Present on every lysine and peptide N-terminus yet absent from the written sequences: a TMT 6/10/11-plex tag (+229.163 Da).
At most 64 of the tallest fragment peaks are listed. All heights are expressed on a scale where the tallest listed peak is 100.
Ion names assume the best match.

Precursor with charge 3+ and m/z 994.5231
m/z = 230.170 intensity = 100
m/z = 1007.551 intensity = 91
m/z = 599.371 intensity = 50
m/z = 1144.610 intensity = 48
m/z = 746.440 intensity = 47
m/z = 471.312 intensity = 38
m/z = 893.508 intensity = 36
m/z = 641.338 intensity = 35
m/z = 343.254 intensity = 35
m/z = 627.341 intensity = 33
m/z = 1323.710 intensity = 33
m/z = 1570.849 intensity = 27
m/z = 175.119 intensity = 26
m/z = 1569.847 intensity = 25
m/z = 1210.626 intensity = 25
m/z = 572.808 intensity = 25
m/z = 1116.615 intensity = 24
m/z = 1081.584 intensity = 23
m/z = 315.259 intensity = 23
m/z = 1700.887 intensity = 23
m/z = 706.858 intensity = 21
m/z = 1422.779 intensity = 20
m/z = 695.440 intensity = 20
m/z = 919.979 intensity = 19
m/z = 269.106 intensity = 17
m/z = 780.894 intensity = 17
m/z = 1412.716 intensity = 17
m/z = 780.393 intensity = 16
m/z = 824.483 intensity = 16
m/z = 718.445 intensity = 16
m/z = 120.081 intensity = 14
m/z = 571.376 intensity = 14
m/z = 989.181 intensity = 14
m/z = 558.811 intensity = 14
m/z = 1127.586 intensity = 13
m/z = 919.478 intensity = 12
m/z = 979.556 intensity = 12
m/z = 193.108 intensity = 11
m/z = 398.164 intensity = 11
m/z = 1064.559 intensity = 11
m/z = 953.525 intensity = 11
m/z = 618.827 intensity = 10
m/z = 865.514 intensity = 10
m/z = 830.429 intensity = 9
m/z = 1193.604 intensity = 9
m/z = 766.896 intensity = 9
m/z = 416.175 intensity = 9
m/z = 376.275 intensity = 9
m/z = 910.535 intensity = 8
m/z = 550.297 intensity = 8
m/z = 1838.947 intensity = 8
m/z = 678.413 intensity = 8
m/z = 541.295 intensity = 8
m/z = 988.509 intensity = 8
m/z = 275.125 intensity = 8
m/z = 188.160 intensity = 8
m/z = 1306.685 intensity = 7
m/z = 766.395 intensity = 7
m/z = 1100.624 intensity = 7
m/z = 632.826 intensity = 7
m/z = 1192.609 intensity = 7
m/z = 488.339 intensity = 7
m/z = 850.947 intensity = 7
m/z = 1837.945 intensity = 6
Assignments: 230.170 = intact tag, 1007.551 = b6, 599.371 = b3, 1144.610 = b7, 746.440 = b4, 471.312 = b2, 893.508 = b5, 641.338 = b8^2, 343.254 = b1, 1323.710 = y8, 1570.849 = y10 iso1, 175.119 = y1, 1569.847 = y10, 1210.626 = y7, 572.808 = b7^2, 1116.615 = a7, 1081.584 = y6, 315.259 = a1, 1700.887 = y11, 706.858 = b9^2, 1422.779 = y9, 695.440 = y3, 919.979 = y12^2 iso1, 269.106 = internal HM, 780.894 = b10^2 iso1, 1412.716 = b9, 780.393 = b10^2, 824.483 = y4, 718.445 = a4, 120.081 = F immonium, 571.376 = a3, 1127.586 = b7-17, 919.478 = y12^2, 979.556 = a6, 1064.559 = y6-17, 953.525 = y5, 865.514 = a5, 1193.604 = y7-17, 416.175 = internal HMF, 1838.947 = y12 iso1, 678.413 = y3-17, 541.295 = y6^2, 988.509 = parent-18^3, 275.125 = internal HH, 1306.685 = y8-17, 632.826 = b8-17^2, 1192.609 = y7-18, 850.947 = y11^2, 1837.945 = y12
Leading candidate: LQQFFNHHMFVLEQEEYKR
Probability: 0.99
Next best: none
Modifications: only the fixed ones; Molecular formula: C132[13C]8H207N33[15N]2O35S; Cleavages seen: 17 of 18; Neutral mass: 2980.547 Da; Residues the ladder does not order: Y17-K18

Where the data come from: Origin (species): Drosophila melanogaster. Recorded for this sample: run type: fraction series; strain: w1118; material: thorax (skeletal muscle), male; mixed conditions: age 1 week and 8 weeks; fraction: 13. Proteins were subjected to digestion with trypsin. The peptide ions were fragmented by HCD; the mass spectrometer was Orbitrap Fusion.